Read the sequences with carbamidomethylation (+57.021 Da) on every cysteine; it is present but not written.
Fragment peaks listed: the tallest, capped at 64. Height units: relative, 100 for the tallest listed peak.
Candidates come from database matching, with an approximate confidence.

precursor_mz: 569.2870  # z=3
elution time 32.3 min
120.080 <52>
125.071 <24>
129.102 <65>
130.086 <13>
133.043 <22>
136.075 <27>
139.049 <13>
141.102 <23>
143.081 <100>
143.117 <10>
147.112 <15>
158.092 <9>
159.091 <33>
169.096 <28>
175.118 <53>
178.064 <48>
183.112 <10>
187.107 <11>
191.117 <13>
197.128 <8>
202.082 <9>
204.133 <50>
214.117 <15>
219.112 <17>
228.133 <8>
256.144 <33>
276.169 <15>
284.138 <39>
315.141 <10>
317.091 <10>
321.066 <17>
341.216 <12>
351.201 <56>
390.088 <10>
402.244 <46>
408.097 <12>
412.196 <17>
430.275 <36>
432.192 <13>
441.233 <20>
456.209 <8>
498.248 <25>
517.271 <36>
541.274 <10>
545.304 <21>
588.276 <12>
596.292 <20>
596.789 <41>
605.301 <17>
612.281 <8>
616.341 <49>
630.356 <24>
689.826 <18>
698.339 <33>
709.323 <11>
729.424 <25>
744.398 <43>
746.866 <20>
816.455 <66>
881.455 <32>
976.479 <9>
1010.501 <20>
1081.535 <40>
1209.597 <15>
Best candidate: AAAPWQAEHNIDVQR
Certainty: almost certain
Lower-ranked matches: nothing close
Elemental formula: C74H112N24O23
Precursor mass error: +3.5 ppm
Matched intensity: 52%
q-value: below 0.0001
Observed mass: 1704.839 Da
Residues whose order the peaks leave open: V13-Q14
Ion assignments: 175.118 y1; 402.244 y3; 517.271 y4; 630.356 y5; 744.398 y6; 881.455 y7; 441.233 y7(2+); 1010.501 y8; 1081.535 y9; 541.274 y9(2+); 1209.597 y10; 605.301 y10(2+); 698.339 y11(2+); 746.866 y12(2+); 498.248 y12(3+); 143.081 b2; 214.117 b3; 158.092 y1-NH3; 596.292 y10-H2O(2+); 596.789 y10-NH3(2+); 689.826 y11-NH3(2+); 125.071 b2-H2O; 141.102 int. AP-CO; 169.096 int. AP; 228.133 int. NI; 256.144 int. PW-CO; 284.138 int. PW; 412.196 int. PWQ; 159.091 imm W

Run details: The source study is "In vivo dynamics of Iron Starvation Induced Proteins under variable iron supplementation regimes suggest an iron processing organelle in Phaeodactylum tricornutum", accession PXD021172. Origin (species): Phaeodactylum tricornutum. Sample conditions: material: cells. Protein digestion was performed with trypsin. The measurements were made on Q Exactive Plus.